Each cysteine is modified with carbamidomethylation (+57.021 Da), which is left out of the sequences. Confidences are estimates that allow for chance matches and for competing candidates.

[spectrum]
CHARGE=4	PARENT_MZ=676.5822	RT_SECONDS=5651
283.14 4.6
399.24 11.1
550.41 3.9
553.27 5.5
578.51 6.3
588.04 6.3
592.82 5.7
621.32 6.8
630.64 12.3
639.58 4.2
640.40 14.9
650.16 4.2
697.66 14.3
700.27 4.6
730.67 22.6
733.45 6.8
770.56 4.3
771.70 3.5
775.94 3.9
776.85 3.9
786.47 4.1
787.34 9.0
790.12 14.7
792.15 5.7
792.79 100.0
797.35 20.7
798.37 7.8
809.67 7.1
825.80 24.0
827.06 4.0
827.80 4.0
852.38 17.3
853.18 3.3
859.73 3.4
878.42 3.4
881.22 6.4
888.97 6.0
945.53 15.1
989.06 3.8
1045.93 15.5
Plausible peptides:
1. AGTVWVNCYNLLHHQIPFGGYKE	almost certain, 99%
Mods: only the fixed ones
Error: -2.5 ppm
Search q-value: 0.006
Protein match: Putative aldehyde dehydrogenase-like protein C9E9.09c (SPAC9E9.09c, O14293)
Protein positions: 450-472
Taxon: Schizosaccharomyces pombe
Explained peaks:
y7(2+)	399.24
y5	553.27
y17(3+)	697.66
y6	700.27
y19(3+)	792.79
y7	797.35
y7 isotope	798.37
y20(3+)	825.80
y14(2+)	827.06
y17(2+)	1045.93

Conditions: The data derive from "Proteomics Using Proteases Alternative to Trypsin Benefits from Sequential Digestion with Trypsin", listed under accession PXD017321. The biological source of the sample is Schizosaccharomyces pombe OY26. The sample: strain: oy26; material: whole cell lysate; extract: in-gel digest with GluC. Enzyme: Glu-C. Tandem mass spectra were obtained on LTQ Orbitrap Elite by means of CID fragmentation. The fragment scans are low resolution (about ±0.5 m/z).